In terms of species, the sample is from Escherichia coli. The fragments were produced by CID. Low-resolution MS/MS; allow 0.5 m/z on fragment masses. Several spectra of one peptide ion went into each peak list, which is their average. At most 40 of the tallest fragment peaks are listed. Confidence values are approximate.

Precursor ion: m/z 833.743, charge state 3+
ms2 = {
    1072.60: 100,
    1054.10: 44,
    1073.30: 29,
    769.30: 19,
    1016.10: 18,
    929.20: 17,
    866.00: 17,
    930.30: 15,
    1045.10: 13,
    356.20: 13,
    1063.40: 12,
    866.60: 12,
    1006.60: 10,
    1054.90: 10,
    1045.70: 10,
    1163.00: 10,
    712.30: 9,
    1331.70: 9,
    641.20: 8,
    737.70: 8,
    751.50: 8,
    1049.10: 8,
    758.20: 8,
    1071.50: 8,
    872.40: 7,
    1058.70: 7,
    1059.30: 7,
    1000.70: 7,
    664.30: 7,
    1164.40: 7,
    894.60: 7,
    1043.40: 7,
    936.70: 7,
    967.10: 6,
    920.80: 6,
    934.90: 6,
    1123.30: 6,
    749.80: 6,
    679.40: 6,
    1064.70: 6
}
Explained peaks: 356.20 y3, 641.20 y6, 712.30 y7, 769.30 y8, 866.00 b17++, 894.60 b18++, 920.80 b19-H2O++, 929.20 b9, 1016.10 b21++, 1043.40 a11, 1045.10 y21-H2O++, 1054.10 y21++, 1063.40 b22-H2O++, 1071.50 b11, 1072.60 b22++, 1123.30 b23++, 1331.70 b13
Best match: GTAYPDPVQAAFIAEQAGADGITVH (prob. 90%)
Mods: none; Calculated mass: 2498.2078 Da; Intensity explained: 60%; Cleavages seen: 10 of 24; Source protein: Pyridoxine 5'-phosphate synthase (pdxJ, P0A794); Residues: 21-45